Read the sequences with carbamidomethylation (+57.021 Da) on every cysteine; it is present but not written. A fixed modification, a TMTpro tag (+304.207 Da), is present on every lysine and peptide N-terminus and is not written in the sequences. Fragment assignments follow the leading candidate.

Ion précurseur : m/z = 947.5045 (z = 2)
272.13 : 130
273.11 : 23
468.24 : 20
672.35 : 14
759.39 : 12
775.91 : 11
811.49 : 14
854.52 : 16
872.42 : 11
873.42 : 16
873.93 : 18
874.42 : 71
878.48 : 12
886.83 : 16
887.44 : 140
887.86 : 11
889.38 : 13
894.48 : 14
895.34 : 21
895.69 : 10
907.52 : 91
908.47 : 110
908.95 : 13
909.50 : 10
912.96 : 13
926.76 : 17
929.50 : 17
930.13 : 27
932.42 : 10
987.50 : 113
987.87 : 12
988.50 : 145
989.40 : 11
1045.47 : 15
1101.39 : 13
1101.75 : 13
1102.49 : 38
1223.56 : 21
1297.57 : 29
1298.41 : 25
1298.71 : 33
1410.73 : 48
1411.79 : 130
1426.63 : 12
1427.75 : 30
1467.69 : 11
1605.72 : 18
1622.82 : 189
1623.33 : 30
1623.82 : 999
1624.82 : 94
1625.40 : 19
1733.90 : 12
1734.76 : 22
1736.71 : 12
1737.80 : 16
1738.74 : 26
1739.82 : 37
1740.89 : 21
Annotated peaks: y2 272.13, y9 907.52, b1 468.24, b4 759.39, b6 987.50, b10 1297.57, b11 1410.73, b13 1622.82, b10+i 1298.41
Peptide matches:
- YGFSLDGGPVLPDPR 0.99
Modifications: only the fixed ones
Precursor mass error: -0.7 ppm
Intensity explained: 21%
Bonds covered: 6 of 14
Protein's organism: Streptomyces formicae
Precursor neutral mass: 1892.994 Da

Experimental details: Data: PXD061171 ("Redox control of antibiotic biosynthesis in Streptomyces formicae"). The biological material was derived from Streptomyces formicae. The sample: material: whole-cell biomass; medium: SFM agar; time: 5 days growth. Proteolysis: trypsin. MS instrument: Orbitrap Eclipse | fragmentation: CID. Expect fragment mass errors of up to 0.5 m/z.